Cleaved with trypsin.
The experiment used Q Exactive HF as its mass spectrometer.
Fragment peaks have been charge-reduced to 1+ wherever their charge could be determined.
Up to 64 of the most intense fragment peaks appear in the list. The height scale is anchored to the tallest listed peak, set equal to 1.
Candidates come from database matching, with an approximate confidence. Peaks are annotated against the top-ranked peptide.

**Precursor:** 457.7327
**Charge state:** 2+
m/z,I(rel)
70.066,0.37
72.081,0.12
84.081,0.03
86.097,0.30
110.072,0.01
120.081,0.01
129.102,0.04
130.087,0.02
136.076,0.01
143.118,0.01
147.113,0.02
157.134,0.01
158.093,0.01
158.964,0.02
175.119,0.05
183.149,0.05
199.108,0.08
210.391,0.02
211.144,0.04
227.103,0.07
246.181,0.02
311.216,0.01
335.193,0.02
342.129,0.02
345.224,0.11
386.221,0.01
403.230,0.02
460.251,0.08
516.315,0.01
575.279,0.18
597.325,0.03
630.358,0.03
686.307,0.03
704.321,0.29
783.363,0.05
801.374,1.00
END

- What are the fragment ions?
  175.119 is y1 +R | 345.224 is y3 +GL | 460.251 is y4 +D | 575.279 is y5 +D | 704.321 is y6 +E | 801.374 is y7 +P | 211.144 is b2 +LP | 158.093 is y1-NH3 | 686.307 is y6-H2O | 783.363 is y7-H2O | 183.149 is a2 | 199.108 is int PE-CO | 227.103 is int PE | 342.129 is int PED | 70.066 is immonium P | 86.097 is immonium L/I

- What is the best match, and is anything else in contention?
  1. LPEDDGLR [secure]